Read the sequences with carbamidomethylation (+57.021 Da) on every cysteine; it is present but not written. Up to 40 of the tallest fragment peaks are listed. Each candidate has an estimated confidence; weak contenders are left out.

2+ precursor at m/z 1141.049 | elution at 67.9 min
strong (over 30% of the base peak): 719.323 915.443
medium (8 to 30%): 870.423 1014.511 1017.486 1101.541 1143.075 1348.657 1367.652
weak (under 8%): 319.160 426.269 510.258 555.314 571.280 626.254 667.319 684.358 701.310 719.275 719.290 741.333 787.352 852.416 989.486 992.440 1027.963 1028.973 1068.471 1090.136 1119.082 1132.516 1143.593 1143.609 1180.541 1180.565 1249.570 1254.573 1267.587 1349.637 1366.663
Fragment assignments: 719.32 = y7; 915.44 = y9 +PV; 1014.51 = y10 +V; 1101.54 = y11 +S; 992.44 = y18²⁺; 1027.96 = y19²⁺ +A; 426.27 = b4; 555.31 = b5 +E; 684.36 = b6 +E; 870.42 = b8 +GE; 1017.49 = b9 +F; 1180.54 = b10 +Y; 1267.59 = b11 +S; 1366.66 = b12 +V; 701.31 = y7-H2O; 667.32 = b6-NH3; 852.42 = b8-H2O; 1249.57 = b11-H2O; 1348.66 = b12-H2O; 1349.64 = b12-NH3
Candidate sequences:
1) LLAQEEGEFYSVPVPSDEGSK | almost certain
Molecular formula: C101H153N23O37; Explained intensity: 75%; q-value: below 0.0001; Precursor neutral mass: 2280.083 Da; Order not fixed by the main ion series: G7-E8, P13-V14, P15-K21

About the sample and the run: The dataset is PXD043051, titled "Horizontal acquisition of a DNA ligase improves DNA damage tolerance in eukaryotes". Species sampled: Adineta vaga. Recorded for this sample: material: whole animal soluble protein extract. The digesting enzyme was trypsin. Measurements were performed with timsTOF Pro as the instrument.